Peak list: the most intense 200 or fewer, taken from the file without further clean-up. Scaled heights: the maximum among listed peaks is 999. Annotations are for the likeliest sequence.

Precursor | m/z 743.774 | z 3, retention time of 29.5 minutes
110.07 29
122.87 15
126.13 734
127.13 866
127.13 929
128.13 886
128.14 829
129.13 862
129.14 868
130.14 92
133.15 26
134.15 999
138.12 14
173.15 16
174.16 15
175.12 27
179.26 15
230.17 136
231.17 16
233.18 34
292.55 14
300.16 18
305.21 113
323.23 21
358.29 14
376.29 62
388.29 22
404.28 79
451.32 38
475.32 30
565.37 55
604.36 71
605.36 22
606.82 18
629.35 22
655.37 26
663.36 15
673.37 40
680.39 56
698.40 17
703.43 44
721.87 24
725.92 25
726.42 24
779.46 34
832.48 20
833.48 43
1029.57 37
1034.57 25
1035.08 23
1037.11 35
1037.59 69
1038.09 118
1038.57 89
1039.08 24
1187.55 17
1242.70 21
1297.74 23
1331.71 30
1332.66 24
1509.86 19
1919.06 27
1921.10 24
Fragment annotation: 451.32 -> y1, 565.37 -> y2, 680.39 -> y3, 779.46 -> y4, 404.28 -> b1, 475.32 -> b2, 604.36 -> b3, 703.43 -> b4, 832.48 -> b5, 725.92 -> b8²⁺, 663.36 -> y3-NH3, 1509.86 -> y8-NH3, 376.29 -> a1, 305.21 -> whole tag, 126.13 -> reporter, 127.13 -> reporter, 127.13 -> reporter, 128.13 -> reporter, 128.14 -> reporter, 129.13 -> reporter, 129.14 -> reporter, 130.14 -> reporter, 133.15 -> reporter, 134.15 -> reporter, 605.36 -> b3 M+1, 726.42 -> b8²⁺ M+1
Proposed peptide: [TMTpro]-VAEVEGEK[TMTpro]VDNK[TMTpro]
Match confidence: near certain, 99%
Close rivals: none close
Modifications: a TMTpro tag on the N-terminus, a TMTpro tag on K8 and a TMTpro tag on K12; Chemical formula: C79[13C]21H168N18[15N]6O31; Intensity explained: 87%; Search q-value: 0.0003; Taxon: Mus musculus; Neutral mass: 2228.300 Da; Residues the ladder does not order: G6-K8

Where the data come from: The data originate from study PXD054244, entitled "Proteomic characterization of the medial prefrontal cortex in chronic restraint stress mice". The material is from Mus musculus. Protease: trypsin. The instrument in this experiment was Orbitrap Fusion Lumos.